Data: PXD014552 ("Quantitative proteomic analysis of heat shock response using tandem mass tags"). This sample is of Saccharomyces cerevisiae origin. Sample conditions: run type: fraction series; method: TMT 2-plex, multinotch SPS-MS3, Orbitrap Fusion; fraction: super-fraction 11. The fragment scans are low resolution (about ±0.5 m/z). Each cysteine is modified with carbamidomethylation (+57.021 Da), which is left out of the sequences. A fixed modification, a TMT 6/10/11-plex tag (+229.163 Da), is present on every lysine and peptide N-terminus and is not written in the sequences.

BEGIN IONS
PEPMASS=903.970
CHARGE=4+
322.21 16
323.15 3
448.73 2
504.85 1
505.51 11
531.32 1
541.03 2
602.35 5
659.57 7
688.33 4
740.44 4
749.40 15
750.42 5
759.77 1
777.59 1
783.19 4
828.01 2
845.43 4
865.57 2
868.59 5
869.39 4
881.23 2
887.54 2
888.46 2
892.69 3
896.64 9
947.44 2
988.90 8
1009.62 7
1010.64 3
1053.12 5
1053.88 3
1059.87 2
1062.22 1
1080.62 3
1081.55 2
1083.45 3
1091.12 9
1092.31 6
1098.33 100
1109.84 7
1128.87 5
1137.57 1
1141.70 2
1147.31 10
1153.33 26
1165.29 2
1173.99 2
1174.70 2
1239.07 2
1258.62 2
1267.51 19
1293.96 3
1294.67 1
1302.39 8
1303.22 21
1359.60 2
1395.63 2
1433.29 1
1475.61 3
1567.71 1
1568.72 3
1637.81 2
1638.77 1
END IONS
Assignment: ISTAFFIAGEELEGNKYCDTNKDFR
P(correct): 99%
Other contenders: n/a
Elemental formula: C153[13C]12H253N36[15N]3O49S
Monoisotopic mass: 3611.8539 Da
Intensity explained: 59%
Backbone bonds with an ion: 11 of 24
From protein: Uncharacterized peptidase YFR006W (YFR006W, P43590)
Peaks accounted for: [(322.21, "y2"), (505.51, "y6 2+ or b7 2+"), (531.32, "b3"), (602.35, "b4"), (659.57, "y12 3+"), (749.40, "b5"), (750.42, "b5 13C"), (783.19, "y15 3+"), (845.43, "y17 3+"), (868.59, "a6"), (1053.12, "y13 2+"), (1080.62, "b8"), (1081.55, "b8 13C"), (1091.12, "y24 3+"), (1098.33, "b23 3+"), (1109.84, "y14 2+"), (1147.31, "b24 3+"), (1173.99, "y15 2+"), (1267.51, "y17 2+ or y8-NH3"), (1302.39, "y18 2+ or b19 2+")]